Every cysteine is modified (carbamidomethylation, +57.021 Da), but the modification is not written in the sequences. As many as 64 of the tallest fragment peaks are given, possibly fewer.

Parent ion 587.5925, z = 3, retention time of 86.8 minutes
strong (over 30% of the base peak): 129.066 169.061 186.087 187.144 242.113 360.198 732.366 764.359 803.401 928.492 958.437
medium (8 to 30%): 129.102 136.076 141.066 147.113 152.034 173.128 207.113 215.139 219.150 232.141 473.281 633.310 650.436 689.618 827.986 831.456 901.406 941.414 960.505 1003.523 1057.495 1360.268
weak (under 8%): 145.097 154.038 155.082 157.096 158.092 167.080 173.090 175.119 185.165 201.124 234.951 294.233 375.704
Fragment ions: 175.119 y1 +R; 232.141 y2 +G; 360.198 y4 +GA; 473.281 y5 +I; 633.310 y6 +C; 764.359 y7 +M; 901.406 y8 +H; 958.437 y9 +G; 1057.495 y10 +V; 186.087 b2 +GQ; 941.414 y9-NH3; 169.061 b2-NH3; 158.092 a2; 129.066 internal-GA; 129.102 internal-VG-CO; 157.096 internal-VG
Leading candidate: GQMGNSEVGHMCIGAGR, confident, 99%
Modifications: only the fixed ones
Formula: C68H113N25O24S3
Theoretical neutral mass: 1759.7552 Da
Precursor mass error: +0.2 ppm
Cleavages seen: 10 of 16
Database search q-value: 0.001
Organism: Helicobacter pylori
Neutral mass: 1759.756 Da
Residues whose order the peaks leave open: G1-Q2, M3-E7, G14-A15

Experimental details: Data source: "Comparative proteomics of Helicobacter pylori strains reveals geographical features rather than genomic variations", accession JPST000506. Sample details: organism: Helicobacter pylori. Digestion protease: trypsin.